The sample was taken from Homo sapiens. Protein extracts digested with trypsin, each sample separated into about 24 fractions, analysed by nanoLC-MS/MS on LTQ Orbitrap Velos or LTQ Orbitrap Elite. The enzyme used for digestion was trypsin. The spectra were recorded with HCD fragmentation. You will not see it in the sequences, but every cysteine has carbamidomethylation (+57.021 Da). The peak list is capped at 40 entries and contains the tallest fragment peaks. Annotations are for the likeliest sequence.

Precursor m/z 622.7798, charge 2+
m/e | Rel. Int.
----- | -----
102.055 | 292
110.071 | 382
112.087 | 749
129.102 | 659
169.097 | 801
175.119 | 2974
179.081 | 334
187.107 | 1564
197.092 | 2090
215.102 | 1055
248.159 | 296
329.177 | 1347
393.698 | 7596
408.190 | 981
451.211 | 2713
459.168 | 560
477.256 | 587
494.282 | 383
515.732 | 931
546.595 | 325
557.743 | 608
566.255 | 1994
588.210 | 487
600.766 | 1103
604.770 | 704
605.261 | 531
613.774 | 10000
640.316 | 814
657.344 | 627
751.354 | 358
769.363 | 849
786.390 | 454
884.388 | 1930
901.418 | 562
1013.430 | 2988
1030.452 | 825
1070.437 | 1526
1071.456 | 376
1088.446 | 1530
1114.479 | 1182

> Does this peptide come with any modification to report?
Yes. To report: acetylation on the N-terminus.

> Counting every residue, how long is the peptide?
A total of 9 residues.

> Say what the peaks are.
175.119 is y1 | 494.282 is y3 | 657.344 is y4 | 329.177 is y4(2+) | 786.390 is y5 | 393.698 is y5(2+) | 901.418 is y6 | 451.211 is y6(2+) | 1030.452 is y7 | 515.732 is y7(2+) | 566.255 is y8(2+) | 215.102 is b2 | 459.168 is b4 | 588.210 is b5 | 1070.437 is b8 | 477.256 is y3-NH3 | 640.316 is y4-NH3 | 769.363 is y5-NH3 | 884.388 is y6-NH3 | 1013.430 is y7-NH3 | 1114.479 is y8-NH3 | 557.743 is y8-NH3(2+) | 197.092 is b2-H2O | 187.107 is a2 | 613.774 is p-H2O(2+) | 102.055 is immonium E | 112.087 is immonium R-NH3

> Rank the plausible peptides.
[+42.0106]-ATEDEYYRR - 99%

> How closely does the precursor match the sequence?
Referenced to the computed m/z of 622.7807, the error is -1.5 ppm.

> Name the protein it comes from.
Cystatin-S (CST4, P01036), residues 58 to 66 (shared; other genes: 1).